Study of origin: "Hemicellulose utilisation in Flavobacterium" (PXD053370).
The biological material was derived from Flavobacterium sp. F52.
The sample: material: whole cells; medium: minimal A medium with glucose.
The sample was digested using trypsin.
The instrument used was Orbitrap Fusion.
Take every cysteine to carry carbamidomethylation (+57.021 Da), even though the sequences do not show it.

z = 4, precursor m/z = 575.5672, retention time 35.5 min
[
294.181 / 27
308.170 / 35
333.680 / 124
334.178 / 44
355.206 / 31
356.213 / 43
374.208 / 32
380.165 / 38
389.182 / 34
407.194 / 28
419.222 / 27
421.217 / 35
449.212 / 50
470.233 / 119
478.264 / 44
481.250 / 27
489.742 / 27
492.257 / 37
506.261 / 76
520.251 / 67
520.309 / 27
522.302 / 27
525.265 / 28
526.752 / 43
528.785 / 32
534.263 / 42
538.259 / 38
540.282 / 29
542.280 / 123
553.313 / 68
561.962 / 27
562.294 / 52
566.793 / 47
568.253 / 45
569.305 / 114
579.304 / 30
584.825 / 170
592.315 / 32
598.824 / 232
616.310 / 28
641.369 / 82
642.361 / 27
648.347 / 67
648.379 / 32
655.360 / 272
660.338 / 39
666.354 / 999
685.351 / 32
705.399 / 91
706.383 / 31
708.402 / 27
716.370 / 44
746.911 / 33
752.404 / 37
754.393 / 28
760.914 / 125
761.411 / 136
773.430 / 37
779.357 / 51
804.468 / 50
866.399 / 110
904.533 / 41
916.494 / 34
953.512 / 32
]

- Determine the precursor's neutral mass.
  2298.240 Da, the result of (m/z minus 1.00728) times 4.

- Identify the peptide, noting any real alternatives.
    DKYVVNLGHGILPNIPVDHAK: high, 99%

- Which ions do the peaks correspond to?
  308.170 [internal-LGH] | 333.680 [y6^2+] | 355.206 [y3] | 389.182 [b3-H2O] | 407.194 [b3] | 449.212 [internal-PVDH] | 470.233 [y4] | 478.264 [a4] | 506.261 [b4] | 520.251 [internal-PVDHA] | 542.280 [b10^2+] | 569.305 [y5] | 598.824 [b11^2+] | 648.347 [y6-H2O] | 655.360 [b12^2+] | 666.354 [y6] | 752.404 [b14-NH3^2+] | 760.914 [b14^2+] | 761.411 [b14^2+ M+1]

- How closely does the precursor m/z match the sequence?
  A theoretical m/z of 575.5694 puts the error at -3.8 ppm.

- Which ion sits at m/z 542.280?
  Ion b10^2+ is the peak at m/z 542.280: the first 10 residues (DKYVVNLGHG), charge 2+.

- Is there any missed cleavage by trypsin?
  1 altogether: after K2.

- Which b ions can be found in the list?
  b3, b4, b10, b11, b12 and b14.